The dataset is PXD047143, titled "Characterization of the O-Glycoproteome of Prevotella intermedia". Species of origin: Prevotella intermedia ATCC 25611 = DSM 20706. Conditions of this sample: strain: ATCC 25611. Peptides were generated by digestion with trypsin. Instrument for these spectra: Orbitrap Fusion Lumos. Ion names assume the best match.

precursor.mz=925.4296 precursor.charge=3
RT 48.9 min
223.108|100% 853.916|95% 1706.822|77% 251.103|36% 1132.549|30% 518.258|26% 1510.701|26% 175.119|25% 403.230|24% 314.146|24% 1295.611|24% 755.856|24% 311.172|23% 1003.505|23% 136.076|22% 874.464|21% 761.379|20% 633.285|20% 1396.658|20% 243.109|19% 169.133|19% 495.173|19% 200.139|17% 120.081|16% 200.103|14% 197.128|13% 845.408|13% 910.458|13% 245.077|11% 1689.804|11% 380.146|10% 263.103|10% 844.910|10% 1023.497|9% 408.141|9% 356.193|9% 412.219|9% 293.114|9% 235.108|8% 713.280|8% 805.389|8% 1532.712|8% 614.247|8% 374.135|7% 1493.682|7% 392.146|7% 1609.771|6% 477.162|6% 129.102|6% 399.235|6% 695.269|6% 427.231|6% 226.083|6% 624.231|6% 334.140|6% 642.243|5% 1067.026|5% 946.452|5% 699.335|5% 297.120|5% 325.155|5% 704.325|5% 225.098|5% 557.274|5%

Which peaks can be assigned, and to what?
175.119 y_1 +R, 403.230 y_3 +ID, 518.258 y_4 +D, 633.285 y_5 +D, 761.379 y_6 +K, 874.464 y_7 +L, 1003.505 y_8 +E, 1132.549 y_9 +E, 1295.611 y_10 +Y, 1396.658 y_11 +T, 1510.701 y_12 +N, 755.856 y_12++, 1609.771 y_13 +V, 805.389 y_13++, 1706.822 y_14 +P, 853.916 y_14++, 910.458 y_15++ +I, 1067.026 y_18++ +AQN, 251.103 b_2 +SY, 380.146 b_3 +E, 495.173 b_4 +D, 642.243 b_5 +F, 713.280 b_6 +A, 1493.682 y_12-NH3, 1689.804 y_14-NH3, 844.910 y_14-H2O++, 845.408 y_14-NH3++, 477.162 b_4-H2O, 624.231 b_5-H2O, 695.269 b_6-H2O, 223.108 a_2, 614.247 a_5, 169.133 int PV-CO, 197.128 int PV, 200.103 int AQ, 235.108 int DF-CO, 243.109 int QN, 245.077 int ED, 263.103 int DF, 293.114 int YE, 311.172 int PVN, 314.146 int AQN, 334.140 int DFA, 356.193 int QNI, 374.135 int EDF-H2O, 392.146 int EDF, 408.141 int YED, 412.219 int PVNT, 427.231 int AQNI, 704.325 int PVNTYE, 120.081 F immonium, 136.076 Y immonium

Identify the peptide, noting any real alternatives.
SYEDFAQNIPVNTYEELKDDIDR
Estimated confidence: almost certain
Runners-up: n/a